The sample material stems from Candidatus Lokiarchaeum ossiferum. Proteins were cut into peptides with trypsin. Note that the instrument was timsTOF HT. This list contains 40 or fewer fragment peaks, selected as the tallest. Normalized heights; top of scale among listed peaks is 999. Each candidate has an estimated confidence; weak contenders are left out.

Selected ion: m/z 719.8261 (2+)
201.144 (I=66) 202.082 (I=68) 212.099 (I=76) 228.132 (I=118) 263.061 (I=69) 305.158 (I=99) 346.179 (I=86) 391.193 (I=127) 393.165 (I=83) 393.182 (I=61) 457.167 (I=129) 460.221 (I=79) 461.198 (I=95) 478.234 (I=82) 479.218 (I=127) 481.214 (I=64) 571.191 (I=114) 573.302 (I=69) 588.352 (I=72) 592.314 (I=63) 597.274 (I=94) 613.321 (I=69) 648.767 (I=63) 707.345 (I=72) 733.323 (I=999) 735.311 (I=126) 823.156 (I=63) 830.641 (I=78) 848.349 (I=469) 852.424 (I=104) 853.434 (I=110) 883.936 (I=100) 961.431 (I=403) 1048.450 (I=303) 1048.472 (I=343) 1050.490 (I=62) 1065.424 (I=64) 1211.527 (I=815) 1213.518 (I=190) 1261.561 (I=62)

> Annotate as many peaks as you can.
- y3+ +DMK, 393.182
- y6+ +PNE, 733.323
- y7+ +D, 848.349
- y8+ +L, 961.431
- y8++, 481.214
- y9+ +S, 1048.472
- y10+ +Y, 1211.527
- b2+ +NI, 228.132
- b3+ +Y, 391.193
- b4+ +S, 478.234
- b4-H2O+, 460.221
- b4-NH3+, 461.198
- b5-H2O+, 573.302
- int. YSLD, 479.218

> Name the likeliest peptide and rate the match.
NIYSLDPNEDMK, 0.99

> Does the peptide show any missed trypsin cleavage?
No missed cleavages.

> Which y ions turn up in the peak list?
y3, y6, y7, y8, y9 and y10.

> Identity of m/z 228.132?
The identity of the m/z 228.132 peak is b2+: the first 2 residues (NI), charge 1+.

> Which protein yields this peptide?
Tetratricopeptide repeat protein (NEF87_004616, A0ABY6I0I9), residues 388 to 399.